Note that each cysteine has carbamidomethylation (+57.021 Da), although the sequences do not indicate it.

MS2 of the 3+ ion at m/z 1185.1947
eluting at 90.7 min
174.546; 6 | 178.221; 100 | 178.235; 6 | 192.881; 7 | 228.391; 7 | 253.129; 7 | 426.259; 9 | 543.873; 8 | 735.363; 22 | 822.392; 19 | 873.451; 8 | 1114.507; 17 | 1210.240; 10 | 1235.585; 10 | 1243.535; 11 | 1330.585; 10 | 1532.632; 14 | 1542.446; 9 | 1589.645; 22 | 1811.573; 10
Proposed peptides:
#1 EK(gg)PSFIDLETFNAGSDVGSDSEYESPFMGGAR	possible, 60%
Neutral mass: 3552.562 Da
Assignments:
y15 1589.645
y7 735.363
y8 822.392
y10 1114.507
y14 1532.632
y11 1243.535
y12 1330.585

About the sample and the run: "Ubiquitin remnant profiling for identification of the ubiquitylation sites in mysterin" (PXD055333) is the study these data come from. The sample comes from Homo sapiens. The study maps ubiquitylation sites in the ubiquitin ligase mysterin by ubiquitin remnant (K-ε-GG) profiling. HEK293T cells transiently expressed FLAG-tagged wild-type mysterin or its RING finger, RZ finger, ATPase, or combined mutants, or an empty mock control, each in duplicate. Conditions of this sample: strain: HEK293T; material: cells; genotype: mysterin RING finger and ATPase mutant (H4014N/K2426A/K2775A) overexpression; extract: K-ε-GG ubiquitin remnant peptide enrichment. Proteolysis: trypsin. The spectra come from Orbitrap Fusion Lumos, and fragmentation was by HCD.